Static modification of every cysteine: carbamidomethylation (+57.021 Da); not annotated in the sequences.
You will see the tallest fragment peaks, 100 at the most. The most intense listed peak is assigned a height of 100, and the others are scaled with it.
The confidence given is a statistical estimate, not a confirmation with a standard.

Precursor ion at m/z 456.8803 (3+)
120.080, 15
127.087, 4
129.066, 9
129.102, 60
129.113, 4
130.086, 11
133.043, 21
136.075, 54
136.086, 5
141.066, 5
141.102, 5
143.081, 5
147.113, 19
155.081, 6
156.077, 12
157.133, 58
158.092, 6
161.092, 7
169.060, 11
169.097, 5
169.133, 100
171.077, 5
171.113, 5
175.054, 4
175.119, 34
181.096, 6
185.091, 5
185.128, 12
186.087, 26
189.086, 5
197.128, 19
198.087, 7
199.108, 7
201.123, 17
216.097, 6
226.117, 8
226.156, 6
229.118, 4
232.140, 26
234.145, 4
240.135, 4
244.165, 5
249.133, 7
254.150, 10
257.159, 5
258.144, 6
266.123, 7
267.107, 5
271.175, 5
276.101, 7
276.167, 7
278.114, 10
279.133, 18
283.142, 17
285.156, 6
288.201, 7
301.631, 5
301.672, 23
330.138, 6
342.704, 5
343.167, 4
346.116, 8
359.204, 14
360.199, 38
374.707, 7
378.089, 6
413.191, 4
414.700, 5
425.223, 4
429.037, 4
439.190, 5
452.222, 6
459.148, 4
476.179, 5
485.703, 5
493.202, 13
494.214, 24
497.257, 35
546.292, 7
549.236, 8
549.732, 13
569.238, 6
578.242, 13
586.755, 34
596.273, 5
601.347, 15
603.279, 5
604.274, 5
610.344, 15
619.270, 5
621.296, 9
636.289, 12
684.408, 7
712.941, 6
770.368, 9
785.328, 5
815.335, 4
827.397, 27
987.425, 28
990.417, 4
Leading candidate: PVGQCGCLHQGR (confidence 99%)
PTMs: only the fixed ones
Chemical formula: C54H89N21O17S2
Theoretical neutral mass: 1367.6187 Da
Mass error: +0.3 ppm
Explained intensity: 41%
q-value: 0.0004
From protein: Mucin-2 (Fcgbpl1, E9PVG8)
Residues: 1965-1976
Precursor neutral mass: 1367.619 Da
Specificity: one end was not made by the enzyme
Assigned peaks: 129.113 Imm-R, 133.043 Imm-C(cam), 158.092 y1-NH3, 169.133 a2, 175.119 y1, 197.128 b2, 226.156 a3, 232.140 y2, 249.133 y4++, 254.150 b3, 285.156 int(VGQ), 346.116 int(GQC), 360.199 y3, 378.089 int(CGC), 485.703 y8-NH3++, 494.214 y8++, 497.257 y4, 549.732 y9-NH3++, 578.242 y10-NH3++, 586.755 y10++, 610.344 y5, 636.289 y11++, 770.368 y6, 827.397 y7, 987.425 y8

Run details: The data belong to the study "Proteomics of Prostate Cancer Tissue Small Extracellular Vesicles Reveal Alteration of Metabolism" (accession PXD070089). The sample comes from Mus musculus. Experimental condition: material: prostate tissue small extracellular vesicles; extract: ultracentrifugation with iodixanol density cushion. The proteins had been digested by trypsin. Acquired on Q Exactive HF with HCD.